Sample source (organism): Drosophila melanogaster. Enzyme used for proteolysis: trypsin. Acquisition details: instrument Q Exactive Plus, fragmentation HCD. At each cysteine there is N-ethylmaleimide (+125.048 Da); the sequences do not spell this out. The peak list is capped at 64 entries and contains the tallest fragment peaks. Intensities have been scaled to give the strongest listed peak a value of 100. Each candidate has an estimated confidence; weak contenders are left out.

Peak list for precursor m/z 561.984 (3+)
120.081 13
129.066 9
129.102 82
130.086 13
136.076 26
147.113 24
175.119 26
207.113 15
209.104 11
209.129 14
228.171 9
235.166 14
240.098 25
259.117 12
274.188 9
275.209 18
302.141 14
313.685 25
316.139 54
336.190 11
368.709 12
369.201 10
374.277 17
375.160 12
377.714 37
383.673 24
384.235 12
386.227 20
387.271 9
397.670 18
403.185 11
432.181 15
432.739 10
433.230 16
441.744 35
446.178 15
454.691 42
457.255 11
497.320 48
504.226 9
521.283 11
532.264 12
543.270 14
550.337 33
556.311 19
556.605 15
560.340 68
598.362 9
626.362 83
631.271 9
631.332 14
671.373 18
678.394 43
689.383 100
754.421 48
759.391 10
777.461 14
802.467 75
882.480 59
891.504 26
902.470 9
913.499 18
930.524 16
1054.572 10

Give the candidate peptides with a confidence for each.
#1 VRQLEQQLEGEVKK | secure, 99%

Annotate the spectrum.
689.383: y6; 626.362: b5; 129.102: y1-H2O; 802.467: y7; 560.340: y5; 882.480: b7; 497.320: b4; 754.421: b6; 377.714: b6^2; 441.744: b7^2; 313.685: b5^2; 147.113: y1; 556.311: parent-NH3^3; 671.373: y6-H2O; 275.209: y2; 913.499: y8-NH3; 374.277: y3; 433.230: b7-NH3^2; 930.524: y8; 130.086: y1-NH3; 120.081: b2-NH3^2; 368.709: b6-H2O^2; 384.235: b3; 521.283: y9-NH3^2; 457.255: y8-NH3^2; 336.190: y6-H2O^2; 369.201: b6-NH3^2; 432.739: b7-H2O^2; 228.171: internal VK
Probable second peptide in the scan: HAGHNNYNVQYLVR, 3+, precursor 562.28. Ions: 175.119: y1; 209.104: b2; 274.188: y2; 387.271: y3; 403.185: b4; 550.337: y4; 631.271: b6; 678.394: y5; 777.461: y6; 891.504: y7; 1054.572: y8